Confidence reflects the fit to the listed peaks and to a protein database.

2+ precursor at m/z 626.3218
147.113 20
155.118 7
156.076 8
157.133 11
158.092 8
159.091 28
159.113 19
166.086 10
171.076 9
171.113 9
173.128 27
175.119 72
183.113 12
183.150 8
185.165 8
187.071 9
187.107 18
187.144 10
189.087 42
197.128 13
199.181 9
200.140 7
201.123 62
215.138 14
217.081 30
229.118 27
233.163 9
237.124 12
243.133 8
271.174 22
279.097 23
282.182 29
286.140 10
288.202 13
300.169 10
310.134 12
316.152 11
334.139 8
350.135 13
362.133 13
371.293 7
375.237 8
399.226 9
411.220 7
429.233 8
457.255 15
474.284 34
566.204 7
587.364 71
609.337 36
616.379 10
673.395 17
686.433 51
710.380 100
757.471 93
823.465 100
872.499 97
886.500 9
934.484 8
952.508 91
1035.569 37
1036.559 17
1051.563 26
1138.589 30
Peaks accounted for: y1 +R at 175.119; y2 +L at 288.202; y3 +W at 474.284; y4 +L at 587.364; y5 +V at 686.433; y6 +A at 757.471; y7 +D at 872.499; y8 +Y at 1035.569; b2 +DT at 217.081; b5 +YDA at 566.204; y1-NH3 at 158.092; y2-NH3 at 271.174; y3-NH3 at 457.255; b3-H2O at 362.133; a2 at 189.087; internal AV at 171.113; internal DA at 187.071; internal YD at 279.097; internal DAV at 286.140; internal LW at 300.169; internal YDA at 350.135; internal DAVL at 399.226; imm(W) at 159.091
ID: DTYDAVLWLR
Chance of being right: 99%
Molecular formula: C58H86N14O17
Calculated mass: 1250.6295 Da
Precursor error: -0.4 ppm
Cleavages seen: 8 of 9
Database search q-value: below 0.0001
From protein: Structural maintenance of chromosomes protein 5 (SMC5, Q8IY18)
Residues: 462-471
Neutral mass: 1250.629 Da
Residues the ladder does not order: D1-T2

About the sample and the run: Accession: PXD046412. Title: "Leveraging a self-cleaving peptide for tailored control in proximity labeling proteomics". The sample was sourced from Homo sapiens. The sample: material: cells; extract: streptavidin pull-down of biotinylated proteins. Enzymatic digestion was performed using trypsin. Data were collected on Q Exactive HF. These are deconvoluted peaks, so an ion of higher charge, the precursor included, can appear at its 1+ m/z.